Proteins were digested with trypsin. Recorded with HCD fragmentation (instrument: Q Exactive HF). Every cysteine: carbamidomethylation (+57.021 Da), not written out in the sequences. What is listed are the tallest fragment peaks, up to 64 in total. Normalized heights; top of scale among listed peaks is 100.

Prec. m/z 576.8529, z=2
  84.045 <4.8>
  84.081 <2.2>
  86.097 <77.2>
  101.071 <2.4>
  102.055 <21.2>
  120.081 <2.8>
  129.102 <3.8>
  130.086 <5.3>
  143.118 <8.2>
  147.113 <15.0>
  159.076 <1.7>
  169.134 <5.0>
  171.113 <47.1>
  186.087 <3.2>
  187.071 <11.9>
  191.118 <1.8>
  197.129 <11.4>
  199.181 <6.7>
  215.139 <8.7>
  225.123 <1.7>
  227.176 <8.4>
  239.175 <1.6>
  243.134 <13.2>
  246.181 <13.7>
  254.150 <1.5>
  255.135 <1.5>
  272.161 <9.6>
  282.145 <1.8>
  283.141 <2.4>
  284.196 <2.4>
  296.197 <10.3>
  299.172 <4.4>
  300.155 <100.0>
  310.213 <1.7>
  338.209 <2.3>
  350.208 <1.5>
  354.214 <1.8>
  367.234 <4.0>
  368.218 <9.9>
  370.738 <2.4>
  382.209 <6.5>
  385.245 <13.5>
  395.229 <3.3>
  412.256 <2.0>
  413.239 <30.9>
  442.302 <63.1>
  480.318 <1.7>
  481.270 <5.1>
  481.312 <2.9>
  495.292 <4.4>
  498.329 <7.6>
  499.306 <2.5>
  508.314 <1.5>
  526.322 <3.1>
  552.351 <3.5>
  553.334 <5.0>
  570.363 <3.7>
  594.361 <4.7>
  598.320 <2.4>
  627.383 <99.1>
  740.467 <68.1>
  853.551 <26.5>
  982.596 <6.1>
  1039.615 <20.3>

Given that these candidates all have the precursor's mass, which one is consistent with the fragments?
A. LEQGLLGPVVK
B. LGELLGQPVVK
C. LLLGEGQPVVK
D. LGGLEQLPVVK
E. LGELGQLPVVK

B - LGELLGQPVVK.

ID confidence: 0.99
Ion assignments: 300.155: b3, 627.383: y6, 86.097: Imm-L/I, 740.467: y7, 442.302: y4, 171.113: b2, 413.239: b4, 853.551: y8, 102.055: Imm-E, 1039.615: y10, 147.113: y1, 246.181: y2, 385.245: a4, 243.134: internal EL, 187.071: internal GE, 197.129: internal PV, 296.197: internal PVV, 272.161: a3, 215.139: internal EL-CO, 227.176: internal LL, 143.118: a2, 498.329: a5, 199.181: internal LL-CO, 382.209: internal GQPV, 982.596: y9, 130.086: y1-NH3, 169.134: internal PV-CO, 553.334: y5-NH3, 84.045: Imm-E-H2O, 299.172: internal LGQ, 129.102: y1-H2O, 570.363: y5, 395.229: b4-H2O, 186.087: internal GQ, 526.322: b5, 101.071: Imm-Q, 283.141: internal GQP, 370.738: y7 2+, 284.196: internal LLG, 84.081: Imm-K-NH3, 412.256: internal LLGQ, 282.145: b3-H2O, 159.076: internal GE-CO, 225.123: internal EL-H2O, 508.314: b5-H2O